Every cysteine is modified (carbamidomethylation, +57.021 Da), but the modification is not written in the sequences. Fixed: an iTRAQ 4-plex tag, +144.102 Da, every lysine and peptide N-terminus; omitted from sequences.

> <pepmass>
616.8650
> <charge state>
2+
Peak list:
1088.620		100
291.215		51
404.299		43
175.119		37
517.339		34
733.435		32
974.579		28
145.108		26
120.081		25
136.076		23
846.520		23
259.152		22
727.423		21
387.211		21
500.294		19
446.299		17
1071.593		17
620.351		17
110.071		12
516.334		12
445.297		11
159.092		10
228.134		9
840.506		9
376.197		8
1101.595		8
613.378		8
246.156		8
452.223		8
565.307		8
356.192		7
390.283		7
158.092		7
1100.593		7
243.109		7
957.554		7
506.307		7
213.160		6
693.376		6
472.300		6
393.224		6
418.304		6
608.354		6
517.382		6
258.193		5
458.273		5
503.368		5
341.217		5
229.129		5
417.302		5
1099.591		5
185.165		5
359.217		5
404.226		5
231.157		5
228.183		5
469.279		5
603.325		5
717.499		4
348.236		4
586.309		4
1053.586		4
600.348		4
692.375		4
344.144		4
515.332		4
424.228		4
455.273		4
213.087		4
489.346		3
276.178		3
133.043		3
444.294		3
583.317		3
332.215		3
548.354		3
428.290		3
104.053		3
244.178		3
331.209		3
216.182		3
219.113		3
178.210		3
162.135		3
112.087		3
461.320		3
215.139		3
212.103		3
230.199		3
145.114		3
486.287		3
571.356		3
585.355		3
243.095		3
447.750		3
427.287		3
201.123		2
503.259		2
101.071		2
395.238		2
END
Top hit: NQLLNIFAR (prob. 99%)
Calculated mass: 1231.7159 Da
Error: -0.4 ppm
Share of listed intensity explained: 39%
Protein match: Dihydroxyacetone phosphate acyltransferase (Gnpat, P98192)
Organism: Mus musculus
Neutral mass: 1231.715 Da
Peak annotations: 175.119 y1; 246.156 y2; 393.224 y3; 506.307 y4; 620.351 y5; 733.435 y6; 846.520 y7; 974.579 y8; 259.152 b1; 387.211 b2; 500.294 b3; 613.378 b4; 727.423 b5; 840.506 b6; 158.092 y1-NH3; 229.129 y2-NH3; 376.197 y3-NH3; 603.325 y5-NH3; 957.554 y8-NH3; 231.157 a1; 359.217 a2; 472.300 a3; 608.354 precursor-NH3(2+); 341.217 int. LLN; 469.279 int. QLLN; 101.071 Imm-Q; 112.087 Imm-R-NH3; 120.081 Imm-F; 145.108 whole tag

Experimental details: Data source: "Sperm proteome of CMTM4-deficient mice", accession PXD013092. The sample comes from Mus musculus. Recorded for this sample: material: sperm; itraq mix: Cmtm4 knockout and wild type. Protein cleavage by trypsin. Data acquired on Q Exactive.